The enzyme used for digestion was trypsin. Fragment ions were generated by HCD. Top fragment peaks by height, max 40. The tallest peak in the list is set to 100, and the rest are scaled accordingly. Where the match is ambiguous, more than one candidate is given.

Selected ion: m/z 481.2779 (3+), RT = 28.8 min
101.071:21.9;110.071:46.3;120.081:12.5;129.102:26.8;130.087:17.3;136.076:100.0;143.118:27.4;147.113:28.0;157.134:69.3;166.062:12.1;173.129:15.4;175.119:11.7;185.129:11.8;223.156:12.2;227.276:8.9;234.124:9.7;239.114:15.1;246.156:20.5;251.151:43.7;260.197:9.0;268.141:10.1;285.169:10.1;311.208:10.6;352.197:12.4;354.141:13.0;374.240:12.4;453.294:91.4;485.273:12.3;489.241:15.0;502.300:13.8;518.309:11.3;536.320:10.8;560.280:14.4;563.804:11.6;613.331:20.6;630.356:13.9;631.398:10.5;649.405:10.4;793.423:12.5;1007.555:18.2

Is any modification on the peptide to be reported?
None to report.

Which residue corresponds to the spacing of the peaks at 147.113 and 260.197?
The distance between the peaks is 113.084, which fits the residue mass of leucine or isoleucine (L/I), 113.084.

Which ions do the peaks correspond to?
Q immonium: 101.07
H immonium: 110.07
y1-H2O: 129.10
y1-NH3: 130.09
Y immonium: 136.08
y1: 147.11
a2: 157.13
b2: 185.13
internal LH-CO: 223.16
internal HT: 239.11
internal LH: 251.15
y2: 260.20
internal LHT: 352.20
y3: 374.24
y4-NH3: 485.27
y4: 502.30
b5-H2O: 518.31
b5: 536.32
y9-H2O²⁺: 563.80
y5-NH3: 613.33
y5: 630.36
b6-H2O: 631.40
b6: 649.41
y6: 793.42
y8: 1007.56

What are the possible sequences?
ALLHTLYQQNLK - near certain

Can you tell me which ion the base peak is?
That peak, m/z 136.076, is Y immonium: the immonium ion of tyrosine.

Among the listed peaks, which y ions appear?
y1, y2, y3, y4, y5, y6 and y8.